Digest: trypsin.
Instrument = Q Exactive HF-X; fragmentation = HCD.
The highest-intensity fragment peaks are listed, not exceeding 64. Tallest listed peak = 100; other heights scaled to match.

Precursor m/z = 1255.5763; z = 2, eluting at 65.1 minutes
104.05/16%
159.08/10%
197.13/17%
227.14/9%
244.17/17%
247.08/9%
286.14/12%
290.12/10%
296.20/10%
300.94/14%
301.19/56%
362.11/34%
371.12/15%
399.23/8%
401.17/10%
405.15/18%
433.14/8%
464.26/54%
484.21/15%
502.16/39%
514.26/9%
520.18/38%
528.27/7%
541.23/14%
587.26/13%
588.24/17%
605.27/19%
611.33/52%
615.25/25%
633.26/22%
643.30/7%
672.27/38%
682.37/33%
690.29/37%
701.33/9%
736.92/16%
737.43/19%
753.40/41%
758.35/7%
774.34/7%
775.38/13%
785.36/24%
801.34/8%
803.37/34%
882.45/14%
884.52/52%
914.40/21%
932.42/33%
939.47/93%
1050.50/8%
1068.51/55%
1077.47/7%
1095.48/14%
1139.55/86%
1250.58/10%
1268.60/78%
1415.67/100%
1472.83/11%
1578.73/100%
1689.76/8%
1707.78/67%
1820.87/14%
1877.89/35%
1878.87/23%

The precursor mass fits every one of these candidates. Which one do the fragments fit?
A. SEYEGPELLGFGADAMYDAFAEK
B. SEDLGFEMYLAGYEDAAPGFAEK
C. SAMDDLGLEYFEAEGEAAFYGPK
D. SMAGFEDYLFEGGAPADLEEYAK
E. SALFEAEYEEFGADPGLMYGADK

C, peptide SAMDDLGLEYFEAEGEAAFYGPK.

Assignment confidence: firm
Annotation: y(2) = 244.17 | y(3) = 301.19 | y(4) = 464.26 | y(5) = 611.33 | y(6) = 682.37 | y(7) = 753.40 | y(8) = 882.45 | y(9) = 939.47 | y(10) = 1068.51 | y(11) = 1139.55 | y(12) = 1268.60 | y(13) = 1415.67 | y(14) = 1578.73 | y(15) = 1707.78 | y(16) = 1820.87 | y(17) = 1877.89 | b(2) = 159.08 | b(3) = 290.12 | b(4) = 405.15 | b(5) = 520.18 | b(6) = 633.26 | b(7) = 690.29 | b(8) = 803.37 | b(9) = 932.42 | b(10) = 1095.48 | y(2)-NH3 = 227.14 | y(10)-H2O = 1050.50 | y(12)-H2O = 1250.58 | y(15)-H2O = 1689.76 | b(5)-H2O = 502.16 | b(6)-H2O = 615.25 | b(7)-H2O = 672.27 | b(8)-H2O = 785.36 | b(9)-H2O = 914.40 | b(10)-H2O = 1077.47 | a(6) = 605.27 | a(8) = 775.38 | internal MD = 247.08 | internal DLG = 286.14 | internal MDD = 362.11 | internal DLGL = 399.23 | internal DDLG = 401.17 | internal AMDD = 433.14 | imm(M) = 104.05